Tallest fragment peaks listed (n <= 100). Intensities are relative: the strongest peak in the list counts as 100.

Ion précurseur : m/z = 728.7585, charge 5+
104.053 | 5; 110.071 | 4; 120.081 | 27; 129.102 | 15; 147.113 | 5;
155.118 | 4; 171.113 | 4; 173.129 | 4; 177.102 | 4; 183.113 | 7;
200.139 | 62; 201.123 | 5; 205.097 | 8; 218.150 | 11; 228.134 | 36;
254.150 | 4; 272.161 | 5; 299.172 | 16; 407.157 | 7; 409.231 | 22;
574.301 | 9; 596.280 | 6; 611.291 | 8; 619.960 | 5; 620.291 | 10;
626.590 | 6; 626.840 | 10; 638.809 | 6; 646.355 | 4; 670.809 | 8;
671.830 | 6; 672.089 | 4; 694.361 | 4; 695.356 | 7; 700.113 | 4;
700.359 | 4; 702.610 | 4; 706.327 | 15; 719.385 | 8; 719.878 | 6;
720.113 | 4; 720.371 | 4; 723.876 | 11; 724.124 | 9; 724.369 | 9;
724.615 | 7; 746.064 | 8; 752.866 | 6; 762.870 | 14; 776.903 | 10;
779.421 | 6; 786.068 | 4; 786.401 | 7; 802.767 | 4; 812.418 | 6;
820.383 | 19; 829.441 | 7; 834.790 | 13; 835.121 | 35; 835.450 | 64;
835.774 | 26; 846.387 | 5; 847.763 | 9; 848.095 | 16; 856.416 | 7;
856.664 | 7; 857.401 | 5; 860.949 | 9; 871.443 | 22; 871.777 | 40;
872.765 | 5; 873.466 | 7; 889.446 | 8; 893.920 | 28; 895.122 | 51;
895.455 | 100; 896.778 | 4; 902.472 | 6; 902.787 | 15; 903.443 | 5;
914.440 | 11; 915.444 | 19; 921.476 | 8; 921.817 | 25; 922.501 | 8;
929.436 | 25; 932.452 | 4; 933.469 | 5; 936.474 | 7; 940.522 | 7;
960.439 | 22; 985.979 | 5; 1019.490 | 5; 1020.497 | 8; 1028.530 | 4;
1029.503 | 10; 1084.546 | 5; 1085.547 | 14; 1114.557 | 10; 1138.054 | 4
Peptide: LDESRAPSPWHIDWNDPADASKGFTVTANKDAK, 90%
Mods: none | Theoretical neutral mass: 3638.7390 Da | Backbone bonds with an ion: 11 of 32 | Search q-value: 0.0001 | Neutral mass: 3638.756 Da
Interpreted peaks: 110.071: imm H | 120.081: imm F | 129.102: y1-H2O | 147.113: y1 | 200.139: y2-H2O | 201.123: a2 | 218.150: y2 | 574.301: y17+++ | 638.809: b11++ | 646.355: y6 | 695.356: b12++ | 719.385: y14++ | 752.866: b13++ | 776.903: y15++ | 812.418: y16++ | 829.441: y8-NH3 | 856.416: b8 | 860.949: y17++ | 893.920: b15-H2O++ | 960.439: b16++

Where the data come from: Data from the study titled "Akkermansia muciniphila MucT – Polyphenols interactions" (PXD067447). The material is from Akkermansia muciniphila ATCC BAA-835. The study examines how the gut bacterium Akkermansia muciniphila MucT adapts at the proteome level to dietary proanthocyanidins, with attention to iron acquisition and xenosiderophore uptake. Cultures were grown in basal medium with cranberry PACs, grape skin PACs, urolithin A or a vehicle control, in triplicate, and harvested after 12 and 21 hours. Recorded for this sample: strain: MucT (ATCC BAA-835); material: cells; medium: basal medium; treatment: vehicle control; time: 21 h. Enzyme used for proteolysis: trypsin. Data were collected with HCD fragmentation on Orbitrap Exploris 480.